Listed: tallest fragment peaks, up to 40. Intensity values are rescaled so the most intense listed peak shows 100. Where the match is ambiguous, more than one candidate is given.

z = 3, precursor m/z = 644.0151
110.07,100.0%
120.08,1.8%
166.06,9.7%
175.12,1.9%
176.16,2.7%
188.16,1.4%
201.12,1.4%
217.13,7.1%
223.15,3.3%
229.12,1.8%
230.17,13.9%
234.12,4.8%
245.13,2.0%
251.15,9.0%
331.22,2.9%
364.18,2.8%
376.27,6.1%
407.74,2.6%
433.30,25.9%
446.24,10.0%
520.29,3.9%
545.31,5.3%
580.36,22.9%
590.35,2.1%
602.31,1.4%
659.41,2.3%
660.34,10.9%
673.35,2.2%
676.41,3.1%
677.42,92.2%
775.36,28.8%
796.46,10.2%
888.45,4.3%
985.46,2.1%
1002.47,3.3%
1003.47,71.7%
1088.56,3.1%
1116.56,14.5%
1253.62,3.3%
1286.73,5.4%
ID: (tmt)-TDVDDLDIHPFGK(tmt) (prob. 0.99)
Formula: C81[13C]8H138N18[15N]2O27
Precursor mass error: -0.8 ppm
Bonds covered: 12 of 12
Source protein: Prolactin regulatory element-binding protein (NEMVEDRAFT_v1g237815, A7RFA8)
Neutral mass: 1929.023 Da
Matched peaks:
110.07,imm H
120.08,imm F
201.12,DL-CO internal
217.13,PF-CO internal
223.15,IH-CO internal
229.12,DL internal
230.17,intact tag
245.13,PF internal
251.15,IH internal
331.22,b_1
376.27,y_1
407.74,y_5++
433.30,y_2
446.24,b_2
545.31,b_3
580.36,y_3
659.41,y_4-H2O
660.34,b_4
677.42,y_4
775.36,b_5
888.45,b_6
985.46,b_7-H2O
1003.47,b_7
1088.56,a_8
1116.56,b_8
1253.62,b_9

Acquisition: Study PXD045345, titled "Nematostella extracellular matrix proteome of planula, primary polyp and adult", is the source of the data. The sample under study is from Nematostella vectensis. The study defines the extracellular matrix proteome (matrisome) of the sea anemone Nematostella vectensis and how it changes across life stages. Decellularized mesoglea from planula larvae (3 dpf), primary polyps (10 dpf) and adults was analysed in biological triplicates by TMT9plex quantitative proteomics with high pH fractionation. The sample: material: decellularized mesoglea (extracellular matrix). Digestion of the proteins employed trypsin. The instrument was Q Exactive.